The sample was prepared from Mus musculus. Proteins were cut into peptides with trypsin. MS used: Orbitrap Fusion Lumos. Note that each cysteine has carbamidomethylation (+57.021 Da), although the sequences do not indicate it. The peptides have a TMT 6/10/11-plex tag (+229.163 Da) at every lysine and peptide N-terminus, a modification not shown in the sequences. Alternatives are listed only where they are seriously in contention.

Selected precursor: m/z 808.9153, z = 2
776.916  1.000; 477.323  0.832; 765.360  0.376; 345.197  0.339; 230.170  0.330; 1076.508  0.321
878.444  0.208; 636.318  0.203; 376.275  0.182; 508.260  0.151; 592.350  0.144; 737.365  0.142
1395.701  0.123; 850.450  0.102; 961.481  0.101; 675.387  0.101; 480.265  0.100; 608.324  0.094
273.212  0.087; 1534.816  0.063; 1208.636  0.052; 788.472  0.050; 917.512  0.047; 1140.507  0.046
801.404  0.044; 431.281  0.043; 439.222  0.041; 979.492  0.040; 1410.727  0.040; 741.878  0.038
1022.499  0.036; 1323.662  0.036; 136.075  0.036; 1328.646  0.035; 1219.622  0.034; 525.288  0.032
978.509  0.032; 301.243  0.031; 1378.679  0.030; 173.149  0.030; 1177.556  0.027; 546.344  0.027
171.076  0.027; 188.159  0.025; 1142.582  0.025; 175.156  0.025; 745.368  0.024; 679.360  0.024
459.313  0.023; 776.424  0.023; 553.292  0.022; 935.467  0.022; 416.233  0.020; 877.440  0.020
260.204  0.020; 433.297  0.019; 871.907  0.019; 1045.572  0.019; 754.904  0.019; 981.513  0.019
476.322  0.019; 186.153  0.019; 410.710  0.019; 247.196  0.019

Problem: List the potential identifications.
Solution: DYQELM[Oxidation]N[Deamidated]TK - 99%

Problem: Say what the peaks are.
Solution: 136.075: Imm-Y | 230.170: tag ion | 345.197: b1 | 376.275: y1 | 459.313: y2-H2O | 477.323: y2 | 480.265: a2 | 508.260: b2 | 592.350: y3 | 608.324: a3 | 636.318: b3 | 675.387: y4-CH4SO | 737.365: a4 | 765.360: b4 | 776.916: precursor-CH4SO++ | 788.472: y5-CH4SO | 850.450: a5 | 878.444: b5 | 917.512: y6-CH4SO | 961.481: b6-CH4SO | 981.513: y6 | 1045.572: y7-CH4SO | 1076.508: b7-CH4SO | 1140.507: b7 | 1177.556: b8-CH4SO | 1208.636: y8-CH4SO

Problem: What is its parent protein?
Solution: Keratin, type II cytoskeletal 2 epidermal (Krt2, Q3TTY5), residues 483 to 491 (shared; other genes: 1).

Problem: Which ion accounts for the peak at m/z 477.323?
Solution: mz=477.323; ion=y2; description=the last 2 residues (TK), charge 1+

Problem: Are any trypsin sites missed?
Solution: No missed cleavages.

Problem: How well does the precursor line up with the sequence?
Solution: Referenced to the computed m/z of 808.9157, the error is -0.5 ppm.